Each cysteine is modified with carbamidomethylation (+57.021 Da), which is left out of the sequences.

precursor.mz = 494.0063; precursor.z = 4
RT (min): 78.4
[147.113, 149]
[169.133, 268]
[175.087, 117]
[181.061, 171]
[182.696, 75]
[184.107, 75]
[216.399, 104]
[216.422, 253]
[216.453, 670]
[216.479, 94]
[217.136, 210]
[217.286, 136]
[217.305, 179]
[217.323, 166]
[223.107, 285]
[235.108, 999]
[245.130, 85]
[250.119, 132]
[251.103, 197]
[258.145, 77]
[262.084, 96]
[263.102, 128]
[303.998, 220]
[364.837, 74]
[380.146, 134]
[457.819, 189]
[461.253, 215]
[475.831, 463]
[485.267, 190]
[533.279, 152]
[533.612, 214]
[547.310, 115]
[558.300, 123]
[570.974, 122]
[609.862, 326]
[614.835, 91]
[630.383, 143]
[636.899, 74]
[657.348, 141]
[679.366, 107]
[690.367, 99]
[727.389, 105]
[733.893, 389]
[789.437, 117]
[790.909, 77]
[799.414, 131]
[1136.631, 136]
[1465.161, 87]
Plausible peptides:
* DFLMSDKPLHLEASLEK (confidence 0.99)
Mods: none
Calculated mass: 1971.9976 Da
Precursor error: -0.7 ppm
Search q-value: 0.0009
Taxon: Danio rerio
Neutral mass: 1971.996 Da
Stretches of unproven order: D1-F2, S5-K7, P8-H10, L11-E12, A13-E16
What each peak is:
[147.113, 149] "y1"
[169.133, 268] "unknown"
[175.087, 117] "unknown"
[181.061, 171] "unknown"
[182.696, 75] "unknown"
[184.107, 75] "unknown"
[216.399, 104] "unknown"
[216.422, 253] "unknown"
[216.453, 670] "unknown"
[216.479, 94] "unknown"
[217.136, 210] "unknown"
[217.286, 136] "unknown"
[217.305, 179] "unknown"
[217.323, 166] "unknown"
[223.107, 285] "unknown"
[235.108, 999] "a2"
[245.130, 85] "unknown"
[250.119, 132] "unknown"
[251.103, 197] "unknown"
[258.145, 77] "y2-H2O"
[262.084, 96] "unknown"
[263.102, 128] "b2"
[303.998, 220] "unknown"
[364.837, 74] "unknown"
[380.146, 134] "unknown"
[457.819, 189] "unknown"
[461.253, 215] "unknown"
[475.831, 463] "unknown"
[485.267, 190] "unknown"
[533.279, 152] "y14+++"
[533.612, 214] "y14+++ 13C"
[547.310, 115] "y5"
[558.300, 123] "unknown"
[570.974, 122] "y15+++"
[609.862, 326] "unknown"
[614.835, 91] "unknown"
[630.383, 143] "unknown"
[636.899, 74] "unknown"
[657.348, 141] "unknown"
[679.366, 107] "unknown"
[690.367, 99] "unknown"
[727.389, 105] "unknown"
[733.893, 389] "y13++"
[789.437, 117] "y7"
[790.909, 77] "y14-NH3++"
[799.414, 131] "y14++"
[1136.631, 136] "y10"
[1465.161, 87] "unknown"

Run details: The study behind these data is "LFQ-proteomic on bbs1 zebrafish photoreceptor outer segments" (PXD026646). The sample comes from Danio rerio. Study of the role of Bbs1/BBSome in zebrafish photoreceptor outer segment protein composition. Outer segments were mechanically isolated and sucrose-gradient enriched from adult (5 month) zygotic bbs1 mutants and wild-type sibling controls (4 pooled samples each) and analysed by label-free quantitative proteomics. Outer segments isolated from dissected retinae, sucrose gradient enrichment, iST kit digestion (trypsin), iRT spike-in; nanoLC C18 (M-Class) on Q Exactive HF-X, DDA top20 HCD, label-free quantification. Conditions of this sample: material: photoreceptor outer segments (retina); genotype: bbs1 knockout; time: adult, 5 months; extract: sucrose gradient enriched outer segments. Enzyme: trypsin. Tandem mass spectra were obtained by HCD.